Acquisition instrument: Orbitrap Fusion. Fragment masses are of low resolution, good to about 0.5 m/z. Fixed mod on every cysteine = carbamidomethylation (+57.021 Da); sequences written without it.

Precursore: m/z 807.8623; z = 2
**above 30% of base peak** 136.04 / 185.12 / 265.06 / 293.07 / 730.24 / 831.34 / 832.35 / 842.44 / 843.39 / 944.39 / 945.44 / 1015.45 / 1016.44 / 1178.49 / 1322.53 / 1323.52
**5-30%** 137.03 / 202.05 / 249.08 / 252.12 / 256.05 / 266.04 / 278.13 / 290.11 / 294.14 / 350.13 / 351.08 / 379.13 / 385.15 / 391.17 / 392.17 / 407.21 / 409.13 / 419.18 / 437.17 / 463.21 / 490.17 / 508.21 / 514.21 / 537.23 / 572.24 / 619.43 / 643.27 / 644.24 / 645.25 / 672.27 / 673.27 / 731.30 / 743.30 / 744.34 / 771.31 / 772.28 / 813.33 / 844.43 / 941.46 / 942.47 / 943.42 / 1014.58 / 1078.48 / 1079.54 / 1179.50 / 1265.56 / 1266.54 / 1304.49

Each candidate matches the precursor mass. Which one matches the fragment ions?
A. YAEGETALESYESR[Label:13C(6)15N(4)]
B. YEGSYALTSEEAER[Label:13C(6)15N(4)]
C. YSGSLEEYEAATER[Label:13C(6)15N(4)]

Candidate B. Matched ions (b and y): 1 for A, 15 for B and 3 for C.

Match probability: 99%
Ions assigned:
mz,ion
185.12,y1
265.06,a2
293.07,b2
350.13,b3
385.15,y3
409.13,a4
419.18,b4-H2O
437.17,b4
508.21,y9++
514.21,y4
572.24,a5
643.27,y5
730.24,y6
731.30,y6 isotope
813.33,y7-H2O
831.34,y7
832.35,y7 isotope
944.39,y8
945.44,y8 isotope
1015.45,y9
1016.44,y9 isotope
1178.49,y10
1179.50,y10 isotope
1265.56,y11
1266.54,y11 isotope
1304.49,y12-H2O
1322.53,y12
1323.52,y12 isotope